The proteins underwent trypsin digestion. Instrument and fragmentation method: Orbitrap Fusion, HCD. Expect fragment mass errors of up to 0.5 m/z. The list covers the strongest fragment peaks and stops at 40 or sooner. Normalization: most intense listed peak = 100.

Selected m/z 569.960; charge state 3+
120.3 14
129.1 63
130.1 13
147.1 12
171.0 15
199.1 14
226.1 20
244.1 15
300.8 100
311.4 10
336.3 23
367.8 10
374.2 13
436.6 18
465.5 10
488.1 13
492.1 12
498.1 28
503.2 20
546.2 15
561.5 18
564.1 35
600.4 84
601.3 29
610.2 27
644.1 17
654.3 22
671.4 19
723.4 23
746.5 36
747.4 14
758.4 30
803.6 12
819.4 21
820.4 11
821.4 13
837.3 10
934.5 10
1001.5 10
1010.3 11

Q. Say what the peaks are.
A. b2-H2O = 199.1 | y5²⁺ = 300.8 | y6²⁺ = 336.3 | y3 = 374.2 | y8²⁺ or y12³⁺ = 436.6 | y14³⁺ = 498.1 | y4 = 503.2 | precursor-H2O³⁺ = 564.1 | y5 = 600.4 | y5 13C = 601.3 | y12²⁺ or y6-NH3 = 654.3 | y6 = 671.4 | y14²⁺ = 746.5 | y7 = 758.4 | b8-H2O = 819.4 | b8-H2O 13C = 820.4 | b8 = 837.3

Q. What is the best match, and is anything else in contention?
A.
1. ESPSHGLELSAPEKAR - almost certain

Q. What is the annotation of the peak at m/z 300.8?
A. The ion y5²⁺ accounts for m/z 300.8: the last 5 residues (PEKAR), charge 2+.

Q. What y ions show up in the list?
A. y3, y4, y5, y6, y7 and y14.